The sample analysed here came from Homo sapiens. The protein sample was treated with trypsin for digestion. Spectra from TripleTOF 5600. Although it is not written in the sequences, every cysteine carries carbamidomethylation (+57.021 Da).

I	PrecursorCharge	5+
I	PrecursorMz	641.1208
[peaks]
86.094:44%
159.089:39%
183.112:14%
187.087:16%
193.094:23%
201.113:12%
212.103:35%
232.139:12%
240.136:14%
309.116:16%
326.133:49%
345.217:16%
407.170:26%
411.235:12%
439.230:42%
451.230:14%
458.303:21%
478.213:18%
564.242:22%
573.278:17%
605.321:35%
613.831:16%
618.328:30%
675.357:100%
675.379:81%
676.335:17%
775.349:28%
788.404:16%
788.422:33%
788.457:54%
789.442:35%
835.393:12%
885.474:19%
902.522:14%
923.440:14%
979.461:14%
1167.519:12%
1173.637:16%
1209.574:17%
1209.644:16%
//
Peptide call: GYWASLDASTQTTHELTIPNNLIGCIIGR
Reliability: 0.90
Lower-ranked matches: none
PTMs: only the fixed ones
Theoretical neutral mass: 3200.5924 Da
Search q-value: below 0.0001
Protein match: Poly(rC)-binding protein 1 (PCBP1, Q15365)
Measured neutral mass: 3200.568 Da
Residues whose order the peaks leave open: G1-W3, S5-I18, P19-L22, G28-R29
Assigned peaks: y2 (232.139), y3 (345.217), y4 (458.303), y5 (618.328), y6 (675.357), y7 (788.457), y11^2 (613.831), b3 (407.170), b4 (478.213), y11-17 (1209.644), y11-17^2 (605.321), b7-18 (775.349), b18-18^2 (979.461), a2 (193.094), PN internal (212.103), IPNN internal (439.230), immonium L/I (86.094), immonium W (159.089)